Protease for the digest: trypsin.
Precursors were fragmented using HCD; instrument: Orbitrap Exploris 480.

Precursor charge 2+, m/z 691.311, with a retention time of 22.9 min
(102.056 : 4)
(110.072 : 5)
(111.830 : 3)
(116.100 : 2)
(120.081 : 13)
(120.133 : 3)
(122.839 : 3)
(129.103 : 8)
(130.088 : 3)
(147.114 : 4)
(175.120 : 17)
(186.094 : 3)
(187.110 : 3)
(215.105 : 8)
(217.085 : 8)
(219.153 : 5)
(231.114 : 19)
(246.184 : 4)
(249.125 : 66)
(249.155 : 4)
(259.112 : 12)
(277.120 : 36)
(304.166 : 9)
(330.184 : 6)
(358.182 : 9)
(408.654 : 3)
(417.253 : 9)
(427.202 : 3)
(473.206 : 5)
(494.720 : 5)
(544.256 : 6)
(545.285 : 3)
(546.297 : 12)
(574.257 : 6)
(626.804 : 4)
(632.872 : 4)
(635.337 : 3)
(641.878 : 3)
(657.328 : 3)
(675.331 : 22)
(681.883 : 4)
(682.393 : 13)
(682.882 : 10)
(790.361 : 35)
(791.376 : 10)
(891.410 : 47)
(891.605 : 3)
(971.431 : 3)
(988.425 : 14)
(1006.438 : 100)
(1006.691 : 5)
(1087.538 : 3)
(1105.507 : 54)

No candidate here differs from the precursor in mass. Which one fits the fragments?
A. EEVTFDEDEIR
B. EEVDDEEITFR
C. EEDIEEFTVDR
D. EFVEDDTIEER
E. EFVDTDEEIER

The answer is E. Matches among the b and y ions: 2 for A, 1 for B, 1 for C, 6 for D and 10 for E.

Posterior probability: 0.99
Fragment matches:
  102.06 a1
  120.08 imm. F
  175.12 y1
  187.11 int VD-28
  215.11 int VD
  217.09 int DT
  249.13 a2
  259.11 b2-18
  277.12 b2
  304.17 y2
  358.18 b3-18
  417.25 y3
  473.21 b4-18
  494.72 y8-18(2+)
  544.26 y9-18(2+)
  546.30 y4
  574.26 b5-18
  657.33 y5-18
  675.33 y5
  790.36 y6
  891.41 y7
  988.43 y8-18
  1006.44 y8
  1105.51 y9